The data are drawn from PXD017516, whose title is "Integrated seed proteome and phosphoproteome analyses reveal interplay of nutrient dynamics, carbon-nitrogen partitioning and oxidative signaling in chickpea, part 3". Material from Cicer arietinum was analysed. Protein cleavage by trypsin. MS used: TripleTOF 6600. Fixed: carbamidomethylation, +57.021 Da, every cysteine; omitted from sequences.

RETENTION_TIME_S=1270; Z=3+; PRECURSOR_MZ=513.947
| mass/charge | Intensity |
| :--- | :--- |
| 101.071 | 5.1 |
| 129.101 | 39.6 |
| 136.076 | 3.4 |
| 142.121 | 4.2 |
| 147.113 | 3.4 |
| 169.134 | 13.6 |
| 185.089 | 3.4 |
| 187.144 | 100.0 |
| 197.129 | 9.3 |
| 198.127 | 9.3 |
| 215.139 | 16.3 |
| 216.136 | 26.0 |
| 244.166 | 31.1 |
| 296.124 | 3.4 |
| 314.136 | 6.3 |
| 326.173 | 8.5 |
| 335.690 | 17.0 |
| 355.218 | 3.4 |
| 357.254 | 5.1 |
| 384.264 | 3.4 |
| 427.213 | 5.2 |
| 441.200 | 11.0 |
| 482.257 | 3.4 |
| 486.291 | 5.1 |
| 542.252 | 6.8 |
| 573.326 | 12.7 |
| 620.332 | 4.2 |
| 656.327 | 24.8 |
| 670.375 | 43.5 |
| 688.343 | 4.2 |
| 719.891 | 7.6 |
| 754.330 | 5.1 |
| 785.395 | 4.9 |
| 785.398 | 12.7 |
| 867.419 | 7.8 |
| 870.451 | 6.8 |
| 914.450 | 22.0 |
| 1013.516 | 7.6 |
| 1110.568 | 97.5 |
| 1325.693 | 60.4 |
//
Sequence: TISKPVEDPSELPK
Est. probability: 99%
Cleavages seen: 12 of 13
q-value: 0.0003
Protein: Glutamine synthetase (LOC101511058, A0A1S3DYR2)
Taxon: Cicer arietinum
Ion assignments:
m/z 187.144: a2+
m/z 1110.568: y10+
m/z 1325.693: y12+
m/z 670.375: y6+
m/z 129.101: y1-H2O+
m/z 244.166: y2+
m/z 216.136: internal SK
m/z 914.450: y8+
m/z 335.690: y6++
m/z 215.139: b2+
m/z 573.326: y5+
m/z 785.398: y7+
m/z 441.200: internal PVED
m/z 197.129: b2-H2O+
m/z 326.173: internal PVE
m/z 719.891: y13++
m/z 1013.516: y9+
m/z 870.451: b8+
m/z 314.136: internal PSE
m/z 427.213: b8-NH3++
m/z 357.254: y3+
m/z 486.291: y4+
m/z 147.113: y1+
m/z 296.124: internal PSE-H2O